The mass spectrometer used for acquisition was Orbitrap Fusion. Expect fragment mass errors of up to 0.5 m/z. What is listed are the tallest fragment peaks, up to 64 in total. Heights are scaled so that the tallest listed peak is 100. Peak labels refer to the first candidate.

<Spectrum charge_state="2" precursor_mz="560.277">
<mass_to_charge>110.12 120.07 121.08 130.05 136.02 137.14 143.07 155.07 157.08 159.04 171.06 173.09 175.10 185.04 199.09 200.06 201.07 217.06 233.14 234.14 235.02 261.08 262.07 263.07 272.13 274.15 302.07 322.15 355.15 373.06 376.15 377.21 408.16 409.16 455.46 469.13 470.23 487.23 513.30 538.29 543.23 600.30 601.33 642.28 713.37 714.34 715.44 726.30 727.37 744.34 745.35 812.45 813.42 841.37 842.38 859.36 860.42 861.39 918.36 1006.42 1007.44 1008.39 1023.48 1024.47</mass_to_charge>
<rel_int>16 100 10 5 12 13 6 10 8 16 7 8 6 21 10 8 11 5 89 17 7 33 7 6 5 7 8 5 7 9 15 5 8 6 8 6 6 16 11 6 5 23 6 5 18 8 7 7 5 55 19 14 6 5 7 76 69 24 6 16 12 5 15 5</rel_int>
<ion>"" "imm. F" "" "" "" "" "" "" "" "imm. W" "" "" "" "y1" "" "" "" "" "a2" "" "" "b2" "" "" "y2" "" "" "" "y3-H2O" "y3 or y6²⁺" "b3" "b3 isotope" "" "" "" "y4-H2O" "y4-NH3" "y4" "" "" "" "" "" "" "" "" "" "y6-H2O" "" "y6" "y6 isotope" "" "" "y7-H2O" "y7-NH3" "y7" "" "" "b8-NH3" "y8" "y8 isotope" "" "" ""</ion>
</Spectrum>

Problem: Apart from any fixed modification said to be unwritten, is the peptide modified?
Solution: Yep: a heavy SILAC label on R9.

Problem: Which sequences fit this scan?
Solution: LFDWANTSR[Label:13C(6)15N(4)]
ID confidence: 0.99
Next best: -